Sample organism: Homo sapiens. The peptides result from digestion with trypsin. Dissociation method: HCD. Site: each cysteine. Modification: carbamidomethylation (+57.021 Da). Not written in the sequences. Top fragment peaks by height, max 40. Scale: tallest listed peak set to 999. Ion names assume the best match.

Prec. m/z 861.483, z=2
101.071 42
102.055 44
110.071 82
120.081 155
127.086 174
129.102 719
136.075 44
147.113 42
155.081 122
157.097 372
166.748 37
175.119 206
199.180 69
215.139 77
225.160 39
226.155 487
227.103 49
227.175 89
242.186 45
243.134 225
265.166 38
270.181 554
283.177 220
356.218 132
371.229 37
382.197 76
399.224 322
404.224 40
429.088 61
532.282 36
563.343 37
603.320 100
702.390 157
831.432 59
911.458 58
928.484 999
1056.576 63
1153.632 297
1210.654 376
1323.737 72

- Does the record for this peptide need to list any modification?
  Modified: yes (carbamylation on the N-terminus).

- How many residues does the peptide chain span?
  15 residues in total.

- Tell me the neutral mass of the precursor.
  Computed: 1720.951 Da. Method: (m/z − 1.00728) × 2.

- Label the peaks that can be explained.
  y1 = 175.119 | y3 = 404.224 | y4 = 532.282 | y5 = 603.320 | y6 = 702.390 | y7 = 831.432 | y8 = 928.484 | y9 = 1056.576 | y10 = 1153.632 | y11 = 1210.654 | y12 = 1323.737 | b1 = 157.097 | b2 = 270.181 | b3 = 399.224 | y8-NH3 = 911.458 | a1 = 129.102 | a2 = 242.186 | a3 = 371.229 | internal GP-CO = 127.086 | internal GP = 155.081 | internal LE-CO = 215.139 | internal PK = 226.155 | internal PE = 227.103 | internal LE = 243.134 | internal GPK = 283.177 | internal LEL = 356.218 | imm Q = 101.071 | imm E = 102.055

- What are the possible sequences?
  [+43.0058]-LLELGPKPEVAQQTR, probability 0.99

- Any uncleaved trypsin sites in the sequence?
  The peptide contains none.

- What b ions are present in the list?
  b1, b2 and b3.

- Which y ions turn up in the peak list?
  y1, y3, y4, y5, y6, y7, y8, y9, y10, y11 and y12.

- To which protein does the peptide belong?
  Coatomer subunit alpha (COPA, P53621), residues 1128 to 1142.